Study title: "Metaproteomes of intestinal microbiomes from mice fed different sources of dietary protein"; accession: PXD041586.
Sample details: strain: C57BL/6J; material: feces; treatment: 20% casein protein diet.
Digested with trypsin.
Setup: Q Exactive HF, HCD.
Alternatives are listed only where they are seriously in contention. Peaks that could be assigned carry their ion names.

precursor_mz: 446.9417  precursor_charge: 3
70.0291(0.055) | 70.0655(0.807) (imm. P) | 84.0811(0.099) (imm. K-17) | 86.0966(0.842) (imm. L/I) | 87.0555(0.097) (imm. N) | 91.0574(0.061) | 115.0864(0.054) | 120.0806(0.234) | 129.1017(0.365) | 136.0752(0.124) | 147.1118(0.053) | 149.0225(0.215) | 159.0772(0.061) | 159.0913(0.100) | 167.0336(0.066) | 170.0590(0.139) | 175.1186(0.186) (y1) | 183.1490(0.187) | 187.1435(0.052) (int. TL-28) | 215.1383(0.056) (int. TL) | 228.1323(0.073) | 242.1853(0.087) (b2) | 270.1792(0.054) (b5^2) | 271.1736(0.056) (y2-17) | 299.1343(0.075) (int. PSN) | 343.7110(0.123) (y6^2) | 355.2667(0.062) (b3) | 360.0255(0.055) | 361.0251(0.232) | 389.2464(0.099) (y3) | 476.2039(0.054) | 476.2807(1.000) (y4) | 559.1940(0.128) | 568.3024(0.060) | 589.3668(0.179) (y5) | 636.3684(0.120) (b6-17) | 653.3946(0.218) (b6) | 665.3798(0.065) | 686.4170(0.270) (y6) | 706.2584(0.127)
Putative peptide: IKLPSNPISTLR (confident)
Elemental formula: C60H107N17O17
Bonds covered: 8 of 11
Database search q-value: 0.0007
Measured neutral mass: 1337.803 Da